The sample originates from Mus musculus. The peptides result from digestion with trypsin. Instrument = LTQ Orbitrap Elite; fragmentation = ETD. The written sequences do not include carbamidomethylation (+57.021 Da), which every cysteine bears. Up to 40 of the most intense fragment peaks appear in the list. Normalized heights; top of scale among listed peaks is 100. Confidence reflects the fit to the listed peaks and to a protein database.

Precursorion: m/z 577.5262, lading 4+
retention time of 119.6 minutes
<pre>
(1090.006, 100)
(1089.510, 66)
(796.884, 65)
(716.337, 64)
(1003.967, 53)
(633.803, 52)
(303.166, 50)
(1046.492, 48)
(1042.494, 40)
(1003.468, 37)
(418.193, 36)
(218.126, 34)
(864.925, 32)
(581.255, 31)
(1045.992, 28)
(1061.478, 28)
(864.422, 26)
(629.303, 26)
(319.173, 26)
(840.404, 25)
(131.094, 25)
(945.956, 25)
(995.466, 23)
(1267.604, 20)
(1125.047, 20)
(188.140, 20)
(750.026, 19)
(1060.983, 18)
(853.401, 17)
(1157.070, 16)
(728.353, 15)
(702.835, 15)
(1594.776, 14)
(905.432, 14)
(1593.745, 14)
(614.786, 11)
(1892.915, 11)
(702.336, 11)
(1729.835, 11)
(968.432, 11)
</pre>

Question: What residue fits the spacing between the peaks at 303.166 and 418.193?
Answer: It works out to 115.027, which fits aspartate (D) (residue mass 115.027).

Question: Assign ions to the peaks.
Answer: z1 (131.094), z2 (218.126), z3 (319.173), z5 (629.303), z6 (716.337), z7 (853.401), z10++ (633.803), z11++ (702.336), z14++ (864.422), z15++ (945.956), z16++ (1003.468), z17++ (1060.983), c2 (188.140), c3 (303.166), c4 (418.193), c5 (581.255), c8 (905.432), c9 (1042.494), c10++ (614.786), c12++ (728.353), c13++ (796.884), c14++ (840.404), c16++ (995.466), c17++ (1045.992), c18++ (1089.510), z10+H (1267.604), z11++ isotope (702.835), z14++ isotope (864.925), z16++ isotope (1003.967), c17++ isotope (1046.492), z17++ isotope (1061.478), c18++ isotope (1090.006)

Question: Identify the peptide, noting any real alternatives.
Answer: LGDDYNIPHWINHSFYTSK
Assignment confidence: 0.99